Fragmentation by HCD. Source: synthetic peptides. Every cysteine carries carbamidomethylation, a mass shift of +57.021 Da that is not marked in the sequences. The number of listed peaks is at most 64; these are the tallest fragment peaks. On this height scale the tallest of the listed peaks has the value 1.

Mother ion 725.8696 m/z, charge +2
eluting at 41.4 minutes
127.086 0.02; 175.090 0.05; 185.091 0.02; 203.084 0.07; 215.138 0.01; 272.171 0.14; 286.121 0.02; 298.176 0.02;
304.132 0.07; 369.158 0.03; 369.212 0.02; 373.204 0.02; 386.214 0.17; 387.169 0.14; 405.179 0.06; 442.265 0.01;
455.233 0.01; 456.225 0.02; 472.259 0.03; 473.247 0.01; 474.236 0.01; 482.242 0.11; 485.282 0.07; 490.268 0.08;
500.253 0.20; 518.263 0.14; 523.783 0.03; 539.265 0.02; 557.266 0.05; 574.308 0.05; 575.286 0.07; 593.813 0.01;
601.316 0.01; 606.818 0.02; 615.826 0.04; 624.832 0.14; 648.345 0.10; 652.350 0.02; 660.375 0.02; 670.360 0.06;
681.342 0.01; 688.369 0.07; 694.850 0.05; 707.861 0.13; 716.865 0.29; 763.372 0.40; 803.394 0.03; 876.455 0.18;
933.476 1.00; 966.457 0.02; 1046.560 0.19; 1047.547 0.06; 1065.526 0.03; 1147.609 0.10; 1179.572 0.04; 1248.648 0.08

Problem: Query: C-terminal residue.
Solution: R, arginine.

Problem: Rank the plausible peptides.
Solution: AMTTLGIDYVNPR [99%]

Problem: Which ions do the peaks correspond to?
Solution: 175.090: a2+, 203.084: b2+, 215.138: int. TL, 272.171: y2+, 286.121: b3-H2O+, 304.132: b3+, 386.214: y3+, 387.169: b4-H2O+, 405.179: b4+, 474.236: int. YVNP, 485.282: y4+, 490.268: a5+, 500.253: b5-H2O+, 518.263: b5+, 523.783: y9++, 574.308: y10++, 575.286: b6+, 615.826: y11-H2O++, 624.832: y11++, 648.345: y5+, 660.375: a7+, 670.360: b7-H2O+, 681.342: y12-H2O++, 688.369: b7+, 716.865: p-H2O++, 763.372: y6+, 803.394: b8+, 876.455: y7+, 933.476: y8+, 966.457: b9+, 1046.560: y9+, 1065.526: b10+, 1147.609: y10+, 1179.572: b11+, 1248.648: y11+

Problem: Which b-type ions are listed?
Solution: b2, b3, b4, b5, b6, b7, b8, b9, b10 and b11.

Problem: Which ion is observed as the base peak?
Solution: m/z 933.476 is identified as y8+, representing the last 8 residues (GIDYVNPR), charge 1+.

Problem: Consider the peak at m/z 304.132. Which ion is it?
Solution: m/z: 304.132 | Ion: b3+ | Description: the first 3 residues (AMT), charge 1+